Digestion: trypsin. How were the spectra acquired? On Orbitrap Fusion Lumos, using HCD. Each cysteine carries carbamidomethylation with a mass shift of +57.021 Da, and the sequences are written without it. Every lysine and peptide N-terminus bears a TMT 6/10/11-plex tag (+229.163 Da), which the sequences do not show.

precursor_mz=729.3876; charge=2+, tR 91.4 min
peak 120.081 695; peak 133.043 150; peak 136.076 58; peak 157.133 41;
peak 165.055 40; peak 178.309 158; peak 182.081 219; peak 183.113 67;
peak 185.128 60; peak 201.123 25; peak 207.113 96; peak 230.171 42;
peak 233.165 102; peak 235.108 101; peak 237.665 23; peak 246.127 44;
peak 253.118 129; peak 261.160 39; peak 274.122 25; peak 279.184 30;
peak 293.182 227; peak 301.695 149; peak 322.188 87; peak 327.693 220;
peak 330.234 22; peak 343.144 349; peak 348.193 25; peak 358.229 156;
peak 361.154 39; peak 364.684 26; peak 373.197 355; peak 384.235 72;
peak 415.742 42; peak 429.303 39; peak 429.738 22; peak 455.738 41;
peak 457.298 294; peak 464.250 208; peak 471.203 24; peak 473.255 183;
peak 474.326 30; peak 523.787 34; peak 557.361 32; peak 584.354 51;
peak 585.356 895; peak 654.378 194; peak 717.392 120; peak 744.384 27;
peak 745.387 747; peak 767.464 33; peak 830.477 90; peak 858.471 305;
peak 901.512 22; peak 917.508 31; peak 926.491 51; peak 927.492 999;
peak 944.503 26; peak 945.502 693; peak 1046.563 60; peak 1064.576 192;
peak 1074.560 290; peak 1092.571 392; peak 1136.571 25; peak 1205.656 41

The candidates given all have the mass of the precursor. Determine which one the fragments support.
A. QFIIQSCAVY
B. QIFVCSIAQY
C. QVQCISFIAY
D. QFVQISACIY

Select C (QVQCISFIAY). Matches (b and y ions) = 2 for A, 2 for B, 10 for C and 2 for D.

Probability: 99%
Annotation: imm F at 120.081; imm C(cam) at 133.043; imm Y at 136.076; int(IA-CO) at 157.133; y1 at 182.081; int(IS-H2O) at 183.113; int(IA) at 185.128; int(IS) at 201.123; tag ion at 230.171; int(FI-CO) at 233.165; y2-H2O at 235.108; int(CI-CO) at 246.127; y2 at 253.118; int(FI) at 261.160; int(CI) at 274.122; a1 at 330.234; int(CIS-H2O) at 343.144; y3-H2O at 348.193; b1 at 358.229; int(CIS) at 361.154; a2 at 429.303; b2 at 457.298; a3 at 557.361; b3 at 585.356; a4 at 717.392; b4 at 745.387; a5 at 830.477; b5 at 858.471; a6 at 917.508; b6-H2O at 927.492; b6 at 945.502; a7 at 1064.576; b7-H2O at 1074.560; b7 at 1092.571; b8 at 1205.656